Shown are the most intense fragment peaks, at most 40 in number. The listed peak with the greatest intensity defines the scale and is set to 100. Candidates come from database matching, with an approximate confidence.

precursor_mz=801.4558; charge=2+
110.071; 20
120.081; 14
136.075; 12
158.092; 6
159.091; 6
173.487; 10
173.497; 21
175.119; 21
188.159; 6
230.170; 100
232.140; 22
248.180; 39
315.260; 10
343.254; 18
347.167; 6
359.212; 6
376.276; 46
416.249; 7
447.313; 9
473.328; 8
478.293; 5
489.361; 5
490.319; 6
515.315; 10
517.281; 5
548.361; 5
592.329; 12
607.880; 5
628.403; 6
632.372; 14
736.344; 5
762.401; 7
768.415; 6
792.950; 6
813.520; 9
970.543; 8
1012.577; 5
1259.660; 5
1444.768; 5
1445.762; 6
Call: [TMT6plex]-LVNGLEDSIGLSR
Estimated probability: 90%
Backbone bonds with an ion: 3 of 12 | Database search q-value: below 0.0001 | Precursor neutral mass: 1600.897 Da
Peaks accounted for:
175.119 y1
632.372 y6
1259.660 y12
343.254 b1
970.543 b7
158.092 y1-NH3
315.260 a1
792.950 precursor-NH3++
230.170 intact tag

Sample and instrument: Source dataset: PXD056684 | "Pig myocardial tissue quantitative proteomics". The sample comes from Sus scrofa domesticus. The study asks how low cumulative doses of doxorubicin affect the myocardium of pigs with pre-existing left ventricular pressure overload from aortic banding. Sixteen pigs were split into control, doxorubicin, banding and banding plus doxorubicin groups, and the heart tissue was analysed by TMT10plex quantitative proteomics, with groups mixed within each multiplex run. Recorded for this sample: strain: Large White; material: myocardial tissue. Cleaved with trypsin. Fragment spectra were generated by HCD and measured on Orbitrap Fusion.